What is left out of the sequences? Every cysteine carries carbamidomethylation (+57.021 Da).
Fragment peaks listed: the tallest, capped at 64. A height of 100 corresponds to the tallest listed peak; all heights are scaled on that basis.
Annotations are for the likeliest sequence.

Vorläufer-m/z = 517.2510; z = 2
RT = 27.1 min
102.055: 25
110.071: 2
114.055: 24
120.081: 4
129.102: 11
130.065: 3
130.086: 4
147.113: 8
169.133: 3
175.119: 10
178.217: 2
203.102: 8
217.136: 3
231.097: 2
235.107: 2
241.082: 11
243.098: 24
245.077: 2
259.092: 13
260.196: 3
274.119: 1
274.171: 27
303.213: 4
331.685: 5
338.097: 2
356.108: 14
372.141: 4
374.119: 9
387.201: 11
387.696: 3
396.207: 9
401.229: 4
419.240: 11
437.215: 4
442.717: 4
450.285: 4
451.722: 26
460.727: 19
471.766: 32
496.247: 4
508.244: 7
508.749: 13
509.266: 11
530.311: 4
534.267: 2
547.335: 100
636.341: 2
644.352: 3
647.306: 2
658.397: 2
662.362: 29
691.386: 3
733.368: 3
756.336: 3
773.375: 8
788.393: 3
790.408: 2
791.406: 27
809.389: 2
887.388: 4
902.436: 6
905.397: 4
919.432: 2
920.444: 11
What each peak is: 147.113: y1 +K | 303.213: y2 +R | 450.285: y3 +F | 547.335: y4 +P | 274.171: y4 2+ | 662.362: y5 +D | 331.685: y5 2+ | 791.406: y6 +E | 396.207: y6 2+ | 920.444: y7 +E | 460.727: y7 2+ | 114.055: b1 +[Acetyl]-A | 243.098: b2 +E | 372.141: b3 +E | 887.388: b7 | 129.102: y1-H2O | 130.086: y1-NH3 | 530.311: y4-NH3 | 644.352: y5-H2O | 387.201: y6-H2O 2+ | 387.696: y6-NH3 2+ | 902.436: y7-H2O | 451.722: y7-H2O 2+ | 508.244: p-H2O 2+ | 231.097: int(EE-CO) | 241.082: int(EE-H2O) | 245.077: int(ED) | 259.092: int(EE) | 356.108: int(EED-H2O) | 374.119: int(EED) | 401.229: int(PFR) | 102.055: Imm-E | 120.081: Imm-F
Best hit: [Acetyl]-AEEDPFRK [highly likely, 85%]
Modifications: acetylation on the N-terminus; Molecular formula: C45H68N12O16; Explained intensity: 75%; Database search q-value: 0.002; Observed mass: 1032.487 Da

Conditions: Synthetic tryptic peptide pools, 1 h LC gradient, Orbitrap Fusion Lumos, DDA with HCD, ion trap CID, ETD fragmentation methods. Sample details: run type: standard; material: synthetic tryptic peptide pool. The experiment used HCD for fragmentation. Origin: chemical peptide synthesis.